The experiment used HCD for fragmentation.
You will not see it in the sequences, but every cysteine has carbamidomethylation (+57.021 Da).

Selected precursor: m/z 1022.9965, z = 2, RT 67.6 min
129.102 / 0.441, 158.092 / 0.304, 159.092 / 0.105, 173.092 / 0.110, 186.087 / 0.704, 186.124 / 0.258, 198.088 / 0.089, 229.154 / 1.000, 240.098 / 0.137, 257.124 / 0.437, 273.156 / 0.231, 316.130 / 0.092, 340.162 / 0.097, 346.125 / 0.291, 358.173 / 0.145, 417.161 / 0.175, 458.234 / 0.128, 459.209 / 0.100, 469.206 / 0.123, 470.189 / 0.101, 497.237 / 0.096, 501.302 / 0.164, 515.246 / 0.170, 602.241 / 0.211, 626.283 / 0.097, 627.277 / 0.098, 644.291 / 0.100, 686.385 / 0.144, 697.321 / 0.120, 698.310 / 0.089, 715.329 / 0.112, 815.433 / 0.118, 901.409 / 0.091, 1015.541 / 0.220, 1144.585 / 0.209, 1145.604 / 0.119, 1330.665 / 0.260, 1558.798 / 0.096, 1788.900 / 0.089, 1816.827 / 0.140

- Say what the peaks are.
  229.154 (y2 +PI) | 501.302 (y5 +SGK) | 686.385 (y7 +NA) | 815.433 (y8 +E) | 1015.541 (y10 +SL) | 1144.585 (y11 +E) | 1330.665 (y12 +W) | 186.087 (b2 +NA) | 257.124 (b3 +A) | 358.173 (b4 +T) | 602.241 (b6 +ED) | 715.329 (b7 +L) | 901.409 (b8 +W) | 1816.827 (b17) | 240.098 (b3-NH3) | 340.162 (b4-H2O) | 469.206 (b5-H2O) | 470.189 (b5-NH3) | 697.321 (b7-H2O) | 698.310 (b7-NH3) | 158.092 (a2) | 173.092 (int. AT) | 186.124 (int. GK) | 273.156 (int. SGK) | 316.130 (int. WE) | 346.125 (int. TED) | 417.161 (int. ATED) | 459.209 (int. TEDL) | 159.092 (imm(W))

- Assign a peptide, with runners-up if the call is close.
  NAATEDLWESLENASGKPI [0.99]

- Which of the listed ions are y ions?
  y2, y5, y7, y8, y10, y11 and y12.

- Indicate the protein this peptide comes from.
  Puromycin-sensitive aminopeptidase (NPEPPS, P55786), residues 472 to 490.

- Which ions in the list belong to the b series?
  b2, b3, b4, b6, b7, b8 and b17.

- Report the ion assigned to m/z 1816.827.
  That's b17 at m/z 1816.827, in other words the first 17 residues (NAATEDLWESLENASGK), charge 1+.